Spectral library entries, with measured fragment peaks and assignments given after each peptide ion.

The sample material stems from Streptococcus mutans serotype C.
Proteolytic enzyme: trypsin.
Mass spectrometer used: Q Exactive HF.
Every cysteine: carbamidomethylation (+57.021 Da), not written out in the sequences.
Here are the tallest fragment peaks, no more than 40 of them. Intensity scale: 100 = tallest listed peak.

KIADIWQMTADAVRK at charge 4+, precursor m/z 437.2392
<pre>
159.091 : 100.0 <imm W>
129.102 : 38.1 <y1-H2O>
473.320 : 30.6 <y4>
588.346 : 30.3 <y5>
760.426 : 27.7 <y7>
659.383 : 24.6 <y6>
541.332 : 21.3 <b5>
303.654 : 20.1
157.133 : 19.6 <int IA-CO>
161.091 : 19.1
136.075 : 19.0
130.065 : 18.9
147.112 : 18.3 <y1>
823.424 : 16.6
513.339 : 16.5 <a5>
187.086 : 16.1
201.123 : 15.8
170.060 : 15.3
130.086 : 14.7 <y1-NH3>
173.128 : 14.1
167.081 : 13.3
260.197 : 13.1
160.079 : 11.2
303.696 : 10.1
501.263 : 8.2 <y9-H2O++>
382.244 : 8.1
501.757 : 8.1 <y9-NH3++>
300.154 : 8.1 <int IAD>
428.251 : 8.0 <b4>
476.260 : 7.7
175.119 : 7.5
132.080 : 7.4
185.128 : 7.1 <int IA>
382.134 : 6.6
572.736 : 6.2
189.087 : 6.1
1007.534 : 6.1
145.097 : 5.9
526.190 : 5.8
402.282 : 5.8 <y3>
</pre>
Confidence in the match: 99%

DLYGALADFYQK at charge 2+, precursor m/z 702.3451
<pre>
136.075 : 100.0 <imm Y>
201.123 : 70.9 <a2>
1012.511 : 31.9 <y9>
771.365 : 28.9 <y6>
292.127 : 22.2 <int YQ>
229.118 : 22.2 <b2>
221.092 : 21.4 <int YG>
884.451 : 21.0 <y7>
472.276 : 17.7
585.301 : 16.1 <y4>
120.081 : 15.5 <imm F>
438.233 : 15.0 <y3>
258.143 : 13.7 <y2-NH3>
700.326 : 13.5 <y5>
129.102 : 13.5 <y1-H2O>
955.489 : 11.1 <y8>
275.169 : 10.7 <y2>
303.672 : 10.0
147.112 : 9.9 <y1>
257.160 : 7.5 <y2-H2O>
159.091 : 7.1
1175.563 : 6.8 <y10>
130.086 : 5.9 <y1-NH3>
738.348 : 5.9
334.138 : 5.6 <int ADF>
449.203 : 5.6 <b4>
242.149 : 5.5 <int GAL>
362.170 : 5.3
606.318 : 5.2
956.480 : 4.9
520.242 : 4.9 <b5>
197.128 : 4.9
157.133 : 4.9 <int AL-CO>
909.436 : 4.7
185.128 : 4.6 <int AL>
300.154 : 4.5 <int LAD>
101.071 : 4.4 <imm Q>
119.049 : 2.9
485.311 : 2.9
255.134 : 2.8
</pre>
Confidence in the match: 99%

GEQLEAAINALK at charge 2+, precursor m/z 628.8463
<pre>
101.071 : 100.0 <imm Q>
829.476 : 100.0 <y8>
315.129 : 79.2 <b3>
700.434 : 77.7 <y7>
187.071 : 72.7 <b2>
942.560 : 56.4 <y9>
445.276 : 43.4 <y4>
159.076 : 42.4 <a2>
558.359 : 30.6 <y5>
141.066 : 25.1
526.807 : 24.3 <y10-H2O++>
299.171 : 24.1 <int AIN>
147.113 : 20.1 <y1>
370.208 : 18.9 <int AAIN>
197.128 : 18.5
331.233 : 17.7 <y3>
441.245 : 16.4
214.155 : 16.3 <int QL-CO>
811.466 : 16.1 <y8-H2O>
260.196 : 15.2 <y2>
354.164 : 14.3
102.055 : 13.3 <imm E>
570.286 : 13.3
129.102 : 11.7 <y1-H2O>
225.123 : 11.1 <int LE-H2O>
204.098 : 10.9
425.201 : 10.7
258.108 : 10.7 <int EQ>
297.119 : 10.3 <b3-H2O>
1053.589 : 10.1 <y10-NH3>
683.369 : 10.0
130.086 : 9.5 <y1-NH3>
240.097 : 9.2 <int EQ-H2O>
186.087 : 9.0 <int NA>
553.261 : 8.4
385.209 : 8.3 <int LEAA>
496.239 : 7.9
243.133 : 7.8 <int LE>
552.278 : 7.7
242.150 : 7.5 <int QL>
</pre>
Confidence in the match: 99%

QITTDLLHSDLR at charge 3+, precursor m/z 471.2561
<pre>
288.202 : 100.0 <y2>
627.319 : 51.9 <y5>
110.072 : 43.4 <imm H>
197.128 : 38.6
490.261 : 26.2 <y4>
314.164 : 23.5 <y5++>
196.144 : 23.2
541.260 : 22.9 <b5-H2O>
129.102 : 21.0
740.408 : 19.6 <y6>
120.081 : 17.3
175.120 : 17.2 <y1>
129.066 : 15.6
214.154 : 15.5 <a2>
130.087 : 14.4
318.129 : 14.0 <int TTD>
654.344 : 13.8 <b6-H2O>
201.123 : 12.3 <int DL-CO>
229.118 : 11.0 <int DL>
303.674 : 10.6
535.286 : 8.8 <y9++>
224.139 : 8.7 <b2-H2O>
136.076 : 8.0
403.226 : 7.8 <y3>
143.118 : 7.8
968.510 : 7.6 <y8>
185.165 : 7.6
715.445 : 7.2
158.093 : 7.0 <y1-NH3>
340.125 : 6.6 <int HSD>
620.794 : 6.4
465.255 : 6.2 <p-H2O+++>
370.706 : 6.2 <y6++>
171.113 : 6.1
300.119 : 6.1 <int TTD-H2O>
853.481 : 6.1 <y7>
585.803 : 6.1 <y10++>
767.427 : 5.7 <b7-H2O>
326.172 : 5.6 <b3-NH3>
305.159 : 5.5 <y5-H2O++>
</pre>
Confidence in the match: 99%